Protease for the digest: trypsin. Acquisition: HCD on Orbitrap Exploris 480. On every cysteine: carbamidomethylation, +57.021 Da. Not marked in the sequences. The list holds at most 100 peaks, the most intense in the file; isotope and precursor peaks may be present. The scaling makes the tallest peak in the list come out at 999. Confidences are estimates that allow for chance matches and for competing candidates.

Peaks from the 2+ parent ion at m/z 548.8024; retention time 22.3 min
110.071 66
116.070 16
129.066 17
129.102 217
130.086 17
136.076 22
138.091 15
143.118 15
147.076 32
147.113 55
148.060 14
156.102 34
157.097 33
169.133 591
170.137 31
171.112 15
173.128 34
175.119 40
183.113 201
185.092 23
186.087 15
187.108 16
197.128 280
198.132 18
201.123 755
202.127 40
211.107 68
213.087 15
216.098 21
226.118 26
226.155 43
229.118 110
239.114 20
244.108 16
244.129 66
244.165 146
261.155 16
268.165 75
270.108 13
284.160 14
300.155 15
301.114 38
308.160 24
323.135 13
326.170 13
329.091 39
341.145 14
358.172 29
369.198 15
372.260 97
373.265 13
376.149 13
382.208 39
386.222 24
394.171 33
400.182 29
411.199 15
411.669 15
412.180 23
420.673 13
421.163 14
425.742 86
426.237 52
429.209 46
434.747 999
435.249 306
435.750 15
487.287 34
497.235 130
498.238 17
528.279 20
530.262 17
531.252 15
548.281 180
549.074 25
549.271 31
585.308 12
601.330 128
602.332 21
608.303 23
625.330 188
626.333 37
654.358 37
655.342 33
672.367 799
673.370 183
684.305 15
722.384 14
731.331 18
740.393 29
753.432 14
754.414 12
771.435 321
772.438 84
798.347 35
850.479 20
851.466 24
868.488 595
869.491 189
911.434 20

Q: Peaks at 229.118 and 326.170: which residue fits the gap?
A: A gap of 97.052 fits proline (P), residue mass 97.053.

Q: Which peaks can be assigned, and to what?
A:
434.747: y(8)++
672.367: y(6)+
201.123: a(2)+
868.488: y(8)+
169.133: int. VP-CO
771.435: y(7)+
435.249: y(8)++ M+1
197.128: int. VP
129.102: y(1)-H2O+
869.491: y(8)+ M+1
625.330: int. PVANDK
673.370: y(6)+ M+1
244.165: y(2)+
497.235: int. PVAND
601.330: y(5)+
229.118: b(2)+
372.260: y(3)+
425.742: y(8)-H2O++
772.438: y(7)+ M+1
268.165: int. PVA
211.107: b(2)-H2O+
244.129: int. DK
147.113: y(1)+
426.237: y(8)-NH3++
429.209: int. ANDK
226.155: y(2)-H2O+
202.127: a(2)+ M+1
382.208: int. PVAN
301.114: int. AND
626.333: int. PVANDK M+1
654.358: y(6)-H2O+
487.287: y(4)+
655.342: y(6)-NH3+
170.137: int. VP-CO M+1
358.172: int. NDK
400.182: int. VAND
851.466: y(8)-NH3+
386.222: y(7)++
308.160: b(3)-H2O+
602.332: y(5)+ M+1
850.479: y(8)-H2O+
198.132: int. VP M+1
498.238: int. PVAND M+1
130.086: y(1)-NH3+
435.750: y(8)++ M+2
171.112: int. VA
186.087: int. AN
143.118: int. VA-CO
373.265: y(3)+ M+1
326.170: b(3)+
754.414: y(7)-NH3+

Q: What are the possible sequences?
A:
1. EVPVANDKPK	high